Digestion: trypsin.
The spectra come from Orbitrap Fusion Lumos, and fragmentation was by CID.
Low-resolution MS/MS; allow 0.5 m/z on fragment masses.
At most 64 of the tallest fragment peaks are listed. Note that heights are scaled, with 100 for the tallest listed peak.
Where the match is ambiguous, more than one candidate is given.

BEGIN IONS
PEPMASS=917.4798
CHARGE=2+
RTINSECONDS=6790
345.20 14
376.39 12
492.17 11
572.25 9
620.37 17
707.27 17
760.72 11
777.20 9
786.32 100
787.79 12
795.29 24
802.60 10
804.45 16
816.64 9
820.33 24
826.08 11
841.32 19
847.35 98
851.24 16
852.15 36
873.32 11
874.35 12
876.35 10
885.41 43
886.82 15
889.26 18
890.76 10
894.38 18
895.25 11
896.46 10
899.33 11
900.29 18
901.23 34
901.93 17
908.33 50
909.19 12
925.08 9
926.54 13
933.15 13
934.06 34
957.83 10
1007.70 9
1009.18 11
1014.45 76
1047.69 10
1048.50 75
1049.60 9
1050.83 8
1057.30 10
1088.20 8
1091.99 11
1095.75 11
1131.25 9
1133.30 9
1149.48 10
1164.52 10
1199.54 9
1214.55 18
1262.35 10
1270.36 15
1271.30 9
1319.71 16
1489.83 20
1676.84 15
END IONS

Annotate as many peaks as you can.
[(345.20, "b1+"), (492.17, "b2+"), (572.25, "y6+"), (620.37, "b3+"), (707.27, "b4+"), (786.32, "y8+"), (820.33, "b5+"), (901.23, "y9+"), (908.33, "parent-H2O++"), (1014.45, "y10+"), (1048.50, "b7+"), (1049.60, "b7+ isotope"), (1149.48, "b8+"), (1214.55, "y12+"), (1319.71, "b10+"), (1489.83, "y14+")]

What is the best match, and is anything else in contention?
[+229.1629]-DFQSILDTLGGPGER (very high)

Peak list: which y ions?
y6, y8, y9, y10, y12 and y14.

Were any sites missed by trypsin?
No site was missed.

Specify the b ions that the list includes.
b1, b2, b3, b4, b5, b7, b8 and b10.